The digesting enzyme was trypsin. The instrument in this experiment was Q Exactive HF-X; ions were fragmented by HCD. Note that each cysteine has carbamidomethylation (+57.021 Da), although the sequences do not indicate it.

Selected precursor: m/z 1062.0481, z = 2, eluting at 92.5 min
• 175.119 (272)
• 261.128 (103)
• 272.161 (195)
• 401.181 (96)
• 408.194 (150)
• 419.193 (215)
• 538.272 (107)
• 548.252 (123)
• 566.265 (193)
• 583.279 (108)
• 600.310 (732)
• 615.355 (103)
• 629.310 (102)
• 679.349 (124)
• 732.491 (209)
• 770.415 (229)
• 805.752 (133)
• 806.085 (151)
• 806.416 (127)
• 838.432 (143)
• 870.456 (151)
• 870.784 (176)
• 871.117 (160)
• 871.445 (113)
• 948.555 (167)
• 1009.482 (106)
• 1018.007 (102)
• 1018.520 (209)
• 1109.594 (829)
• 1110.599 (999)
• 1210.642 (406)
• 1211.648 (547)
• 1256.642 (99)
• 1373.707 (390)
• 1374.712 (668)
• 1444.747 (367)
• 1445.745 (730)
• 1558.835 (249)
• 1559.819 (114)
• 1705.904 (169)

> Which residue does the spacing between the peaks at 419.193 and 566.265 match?
The spacing comes out at 147.072. That corresponds to phenylalanine (F), residue mass 147.068.

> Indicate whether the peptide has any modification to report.
Yes, as follows: oxidation on M4.

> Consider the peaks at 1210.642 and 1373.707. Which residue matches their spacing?
Peak-to-peak difference 163.065; matches tyrosine (Y), residue mass 163.063.

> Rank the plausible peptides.
SALM[Oxidation]FLAYTPLEGIPQAER [firm]

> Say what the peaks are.
175.119 -> y1 | 261.128 -> int(LM[Oxidation]) | 272.161 -> b3 | 401.181 -> b4-18 | 408.194 -> int(LM[Oxidation]F) | 419.193 -> b4 | 538.272 -> a5 | 548.252 -> b5-18 | 566.265 -> b5 | 583.279 -> y5-17 | 600.310 -> y5 | 615.355 -> b6-64 | 679.349 -> b6 | 770.415 -> y7 | 1109.594 -> y10 | 1110.599 -> y10 13C | 1210.642 -> y11 | 1211.648 -> y11 13C | 1373.707 -> y12 | 1444.747 -> y13

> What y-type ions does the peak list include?
y1, y5, y7, y10, y11, y12 and y13.

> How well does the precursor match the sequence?
The m/z should be 1062.0457 in theory, so the error is +2.2 ppm.